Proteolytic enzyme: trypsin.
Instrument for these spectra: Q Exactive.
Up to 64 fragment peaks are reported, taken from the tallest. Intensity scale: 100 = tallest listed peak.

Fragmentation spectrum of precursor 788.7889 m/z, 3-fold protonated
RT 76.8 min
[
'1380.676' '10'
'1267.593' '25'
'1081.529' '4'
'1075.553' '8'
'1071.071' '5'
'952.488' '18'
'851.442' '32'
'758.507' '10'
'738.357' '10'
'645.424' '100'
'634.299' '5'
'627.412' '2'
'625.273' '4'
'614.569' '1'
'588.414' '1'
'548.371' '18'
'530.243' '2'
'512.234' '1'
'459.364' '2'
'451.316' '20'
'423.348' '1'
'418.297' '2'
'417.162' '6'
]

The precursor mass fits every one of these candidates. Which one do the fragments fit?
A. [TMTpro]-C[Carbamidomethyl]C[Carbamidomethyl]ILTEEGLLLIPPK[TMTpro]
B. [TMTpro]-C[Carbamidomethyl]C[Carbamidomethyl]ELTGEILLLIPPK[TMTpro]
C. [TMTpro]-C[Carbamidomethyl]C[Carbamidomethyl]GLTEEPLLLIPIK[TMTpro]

Answer: A

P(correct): 99%
Labelled peaks: 417.162 -> TEEG internal; 451.316 -> y1; 548.371 -> y2; 625.273 -> b2; 627.412 -> y3-H2O; 645.424 -> y3; 738.357 -> b3; 758.507 -> y4; 851.442 -> b4; 952.488 -> b5; 1081.529 -> b6; 1267.593 -> b8; 1380.676 -> b9